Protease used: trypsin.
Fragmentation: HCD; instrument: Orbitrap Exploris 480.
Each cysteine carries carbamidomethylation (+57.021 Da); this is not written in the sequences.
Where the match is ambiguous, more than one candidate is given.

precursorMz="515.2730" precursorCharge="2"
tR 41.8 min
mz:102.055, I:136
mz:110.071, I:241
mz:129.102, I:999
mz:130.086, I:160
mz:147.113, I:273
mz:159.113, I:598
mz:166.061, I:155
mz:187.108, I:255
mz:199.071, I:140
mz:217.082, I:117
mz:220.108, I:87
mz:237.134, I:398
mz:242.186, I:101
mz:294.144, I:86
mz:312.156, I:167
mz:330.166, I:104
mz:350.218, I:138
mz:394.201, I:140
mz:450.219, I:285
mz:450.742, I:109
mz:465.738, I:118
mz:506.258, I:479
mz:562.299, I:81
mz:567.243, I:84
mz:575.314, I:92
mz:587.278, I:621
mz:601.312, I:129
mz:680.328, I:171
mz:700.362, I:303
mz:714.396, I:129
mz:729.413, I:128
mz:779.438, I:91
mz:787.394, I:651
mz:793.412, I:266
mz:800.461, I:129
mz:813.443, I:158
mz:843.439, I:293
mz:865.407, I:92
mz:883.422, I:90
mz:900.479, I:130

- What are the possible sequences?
  SVELAM[+15.9949]VHK 90%

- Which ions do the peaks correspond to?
  E immonium = 102.055, H immonium = 110.071, y1-H2O = 129.102, y1-NH3 = 130.086, y1 = 147.113, a2 = 159.113, b2 = 187.108, y5 = 601.312, y6 = 714.396, y7-CH4SO = 779.438, y7 = 843.439

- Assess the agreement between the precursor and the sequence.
  Referenced to the computed m/z of 515.2735, the error is -1.0 ppm.